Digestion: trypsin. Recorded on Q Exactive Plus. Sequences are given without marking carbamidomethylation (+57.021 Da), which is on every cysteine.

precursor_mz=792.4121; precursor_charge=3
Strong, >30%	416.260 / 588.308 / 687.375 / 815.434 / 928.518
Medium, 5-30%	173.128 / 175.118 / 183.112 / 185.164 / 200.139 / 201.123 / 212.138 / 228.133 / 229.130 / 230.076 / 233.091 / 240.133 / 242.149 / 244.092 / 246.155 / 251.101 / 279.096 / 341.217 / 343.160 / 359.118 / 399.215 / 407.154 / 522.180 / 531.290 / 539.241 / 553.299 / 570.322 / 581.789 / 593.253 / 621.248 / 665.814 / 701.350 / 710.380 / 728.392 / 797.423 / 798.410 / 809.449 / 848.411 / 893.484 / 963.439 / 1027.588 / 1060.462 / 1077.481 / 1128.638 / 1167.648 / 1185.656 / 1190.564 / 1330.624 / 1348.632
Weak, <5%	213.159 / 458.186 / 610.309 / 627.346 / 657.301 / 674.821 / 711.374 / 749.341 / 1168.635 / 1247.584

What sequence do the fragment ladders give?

Neutral precursor mass: 2374.214 Da, from m/z 792.4121 at charge 3+.

Take water plus a proton (19.018) as the start and read the y series from the C-terminus:
y1 175.118: +156.100 = R
y2 246.155: +71.037 = A
y4 416.260: +170.105 = possibly A + V, or G + L/I (order not shown)
y5 531.290: +115.030 = D
y6 588.308: +57.018 = G
y7 687.375: +99.067 = V
y8 815.434: +128.059 = Q
y9 928.518: +113.084 = L/I
y10 1027.588: +99.070 = V
y11 1128.638: +101.050 = T
y12 1185.656: +57.018 = G
Last y ion to MH+: 1189.57 = a gap (residues unknown)

b ladder, starting at 1.007 for a proton, read from the N-terminus:
b2 279.096: +278.089 = possibly D + Y, or M + M(+15.99) (order not shown)
b3 407.154: +128.058 = Q
b4 522.180: +115.026 = D
b5 621.248: +99.068 = V
b6 749.341: +128.093 = K
b7 848.411: +99.070 = V
b8 963.439: +115.028 = D
b9 1077.481: +114.042 = N
b10 1190.564: +113.083 = L/I
b11 1247.584: +57.020 = G
b12 1348.632: +101.048 = T

That gives [278.089 Da]QDVKVDNLGTVLQVGD[170.105 Da]AR; these steps do not settle the rest. Any L could be I.

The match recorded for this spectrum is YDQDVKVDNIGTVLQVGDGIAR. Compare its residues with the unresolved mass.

The gap of 278.089 is YD, calculated 278.090.
The gap of 170.105 is GI, calculated 170.106.
Peptide mass: 2374.213 Da (calculated).

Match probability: 99%
Annotated peaks:
int TV-28	173.128
y1	175.118
int TV-18	183.112
int VL-28	185.164
int NI-28	200.139
int TV	201.123
int VL	213.159
int NI	228.133
y2-17	229.130
int DN	230.076
int LQ	242.149
int DQ	244.092
y2	246.155
a2	251.101
b2	279.096
int VLQ	341.217
int QDV	343.160
int DQD	359.118
y8-18^2	399.215
b3	407.154
y4	416.260
int DQDV	458.186
b4	522.180
y5	531.290
b9^2	539.241
y6	588.308
a5	593.253
b5	621.248
b12-18^2	665.814
b12^2	674.821
y7	687.375
b6	749.341
y8-18	797.423
y8-17	798.410
y8	815.434
b7	848.411
y9	928.518
b8	963.439
y10	1027.588
b9-17	1060.462
b9	1077.481
y11	1128.638
y12-18	1167.648
y12-17	1168.635
y12	1185.656
b10	1190.564
b11	1247.584
b12-18	1330.624
b12	1348.632